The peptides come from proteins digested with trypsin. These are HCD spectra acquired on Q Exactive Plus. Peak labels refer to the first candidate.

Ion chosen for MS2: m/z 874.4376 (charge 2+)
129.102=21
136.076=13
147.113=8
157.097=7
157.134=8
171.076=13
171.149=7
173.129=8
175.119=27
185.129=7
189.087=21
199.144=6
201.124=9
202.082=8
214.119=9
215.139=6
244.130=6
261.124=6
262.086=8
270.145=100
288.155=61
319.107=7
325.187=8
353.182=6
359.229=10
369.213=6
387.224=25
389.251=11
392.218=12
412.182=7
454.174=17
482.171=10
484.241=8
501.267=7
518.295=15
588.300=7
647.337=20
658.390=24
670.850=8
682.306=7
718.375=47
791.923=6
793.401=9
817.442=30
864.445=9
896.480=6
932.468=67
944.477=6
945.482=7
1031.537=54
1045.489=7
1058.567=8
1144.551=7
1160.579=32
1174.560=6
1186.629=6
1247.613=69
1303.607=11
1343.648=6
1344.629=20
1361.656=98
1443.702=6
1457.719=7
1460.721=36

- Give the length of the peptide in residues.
  A total of 16 residues.

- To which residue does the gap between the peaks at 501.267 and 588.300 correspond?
  The gap comes to 87.033. The residue that fits is serine (S), residue mass 87.032.

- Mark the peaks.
  175.119 y1 +R, 389.251 y3 +TI, 518.295 y4 +E, 647.337 y5 +E, 718.375 y6 +A, 817.442 y7 +V, 932.468 y8 +D, 1031.537 y9 +V, 1160.579 y10 +E, 1247.613 y11 +S, 1361.656 y12 +N, 1460.721 y13 +V, 189.087 b2 +ST, 288.155 b3 +V, 387.224 b4 +V, 501.267 b5 +N, 588.300 b6 +S, 1343.648 y12-18, 1344.629 y12-17, 1443.702 y13-17, 171.076 b2-18, 270.145 b3-18, 369.213 b4-18, 484.241 b5-17, 359.229 a4, 171.149 int VV-28, 173.129 int TV-28, 199.144 int VV, 201.124 int TV, 202.082 int NS, 214.119 int VN, 215.139 int TI

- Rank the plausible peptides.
  STVVNSEVDVAEETIR
Confidence: 0.99

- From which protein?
  APC-like, isoform A (Apc, Q9VAS9), residues 1130 to 1145.

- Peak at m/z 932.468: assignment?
  m/z 932.468 is due to y8, that is, the last 8 residues (DVAEETIR), charge 1+.

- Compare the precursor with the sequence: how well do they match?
  The deviation from the calculated m/z of 874.4391 is -1.7 ppm.

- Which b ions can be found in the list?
  b2, b3, b4, b5 and b6.